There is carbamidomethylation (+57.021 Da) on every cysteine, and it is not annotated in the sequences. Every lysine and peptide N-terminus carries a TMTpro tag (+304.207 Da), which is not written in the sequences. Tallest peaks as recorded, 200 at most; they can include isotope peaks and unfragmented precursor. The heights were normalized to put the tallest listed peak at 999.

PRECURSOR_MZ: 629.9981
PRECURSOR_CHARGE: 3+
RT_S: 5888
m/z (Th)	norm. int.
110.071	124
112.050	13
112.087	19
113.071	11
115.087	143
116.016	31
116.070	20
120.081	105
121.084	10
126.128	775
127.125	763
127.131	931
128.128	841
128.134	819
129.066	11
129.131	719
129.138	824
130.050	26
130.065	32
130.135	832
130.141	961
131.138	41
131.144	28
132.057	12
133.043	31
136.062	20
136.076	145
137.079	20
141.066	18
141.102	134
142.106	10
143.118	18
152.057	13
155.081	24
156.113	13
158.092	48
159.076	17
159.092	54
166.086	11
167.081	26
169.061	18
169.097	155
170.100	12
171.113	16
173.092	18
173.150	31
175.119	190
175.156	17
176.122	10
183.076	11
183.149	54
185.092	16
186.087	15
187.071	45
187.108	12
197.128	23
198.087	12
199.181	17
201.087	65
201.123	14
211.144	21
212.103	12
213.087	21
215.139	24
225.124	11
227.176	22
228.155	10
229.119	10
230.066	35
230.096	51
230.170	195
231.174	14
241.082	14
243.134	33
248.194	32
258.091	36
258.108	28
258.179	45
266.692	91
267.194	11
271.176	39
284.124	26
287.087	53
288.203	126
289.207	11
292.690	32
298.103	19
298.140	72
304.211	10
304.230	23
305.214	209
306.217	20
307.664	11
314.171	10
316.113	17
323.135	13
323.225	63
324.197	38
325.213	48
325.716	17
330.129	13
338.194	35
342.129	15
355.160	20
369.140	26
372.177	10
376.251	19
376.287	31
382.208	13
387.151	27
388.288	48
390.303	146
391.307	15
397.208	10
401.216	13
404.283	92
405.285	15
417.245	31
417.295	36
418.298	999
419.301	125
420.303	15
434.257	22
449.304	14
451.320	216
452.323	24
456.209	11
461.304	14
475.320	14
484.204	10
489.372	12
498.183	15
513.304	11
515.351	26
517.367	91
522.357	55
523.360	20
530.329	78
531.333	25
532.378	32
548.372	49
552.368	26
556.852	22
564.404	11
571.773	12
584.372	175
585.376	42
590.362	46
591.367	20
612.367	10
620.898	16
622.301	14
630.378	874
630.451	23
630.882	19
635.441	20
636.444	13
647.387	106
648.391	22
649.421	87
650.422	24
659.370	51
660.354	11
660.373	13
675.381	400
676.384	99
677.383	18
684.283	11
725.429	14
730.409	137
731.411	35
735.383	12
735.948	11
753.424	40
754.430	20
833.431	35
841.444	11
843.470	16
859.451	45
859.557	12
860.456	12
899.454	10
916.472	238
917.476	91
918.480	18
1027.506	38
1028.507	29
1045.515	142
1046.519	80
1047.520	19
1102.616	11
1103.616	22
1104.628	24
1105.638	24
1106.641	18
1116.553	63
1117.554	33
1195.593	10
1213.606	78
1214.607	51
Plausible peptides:
1. LPCPAEGEAELELR - very strong
Modifications: only the fixed ones
Chemical formula: C75[13C]7H135N19[15N]2O27S
Precursor mass error: -0.4 ppm
Bond coverage: 13 of 13
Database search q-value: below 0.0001
Species: Homo sapiens
Observed mass: 1886.972 Da
Fragment annotation:
y1 175.12
y2 288.20
y3 417.25
y4 530.33
y5 659.37
y6 730.41
y7 859.45
y8 916.47
y9 1045.52
y10 1116.55
y11 1213.61
b1 418.30
b2 515.35
b3 675.38
b5 843.47
y1-NH3 158.09
y2-NH3 271.18
y4-NH3 513.30
y7-H2O 841.44
y8-NH3 899.45
y9-H2O 1027.51
y11-H2O 1195.59
a1 390.30
a3 647.39
int. PA-CO 141.10
int. EG-CO 159.08
int. EG-H2O 169.06
int. PA 169.10
int. AE-CO 173.09
int. AE-H2O 183.08
int. EG 187.07
int. AE 201.09
int. EL-CO 215.14
int. EL-H2O 225.12
int. PC-CO 230.10
int. EL 243.13
int. PC 258.09
int. AEG 258.11
int. EGE-H2O 298.10
int. PAE 298.14
int. AEL 314.17
int. EGE 316.11
int. EAE 330.13
int. PAEG 355.16
int. ELE 372.18
int. AEGE 387.15
int. PAEGE 484.20
imm. R-NH3 112.09
imm. C(cam) 133.04
intact tag 305.21
reporter ion 126.13
reporter ion 127.13
reporter ion 127.13
reporter ion 128.13
reporter ion 128.13
reporter ion 129.13
reporter ion 129.14
reporter ion 130.14
reporter ion 130.14
reporter ion 131.14
reporter ion 131.14
int. PA-CO M+1 142.11
int. PA M+1 170.10
y1 M+1 176.12
y2 M+1 289.21
intact tag M+1 306.22
a1 M+1 391.31
b1 M+1 419.30
b1 M+2 420.30
y4 M+1 531.33
a3 M+1 648.39
y5 M+1 660.37
b3 M+1 676.38
b3 M+2 677.38
y6 M+1 731.41
y7 M+1 860.46
y8 M+1 917.48
y8 M+2 918.48
y9-H2O M+1 1028.51
y9 M+1 1046.52
y9 M+2 1047.52
y10 M+1 1117.55
y11 M+1 1214.61

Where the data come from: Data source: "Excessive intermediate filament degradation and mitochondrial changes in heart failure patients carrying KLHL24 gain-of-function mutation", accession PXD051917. In terms of species, the sample is from Homo sapiens. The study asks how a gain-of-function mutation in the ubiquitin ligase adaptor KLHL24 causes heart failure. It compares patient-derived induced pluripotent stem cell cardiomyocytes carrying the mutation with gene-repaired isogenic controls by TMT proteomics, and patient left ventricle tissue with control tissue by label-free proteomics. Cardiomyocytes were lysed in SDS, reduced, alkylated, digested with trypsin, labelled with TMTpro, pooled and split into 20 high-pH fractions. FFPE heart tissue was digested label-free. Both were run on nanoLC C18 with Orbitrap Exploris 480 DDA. Peptides were produced with trypsin as the protease. The spectra come from Orbitrap Exploris 480, and fragmentation was by HCD.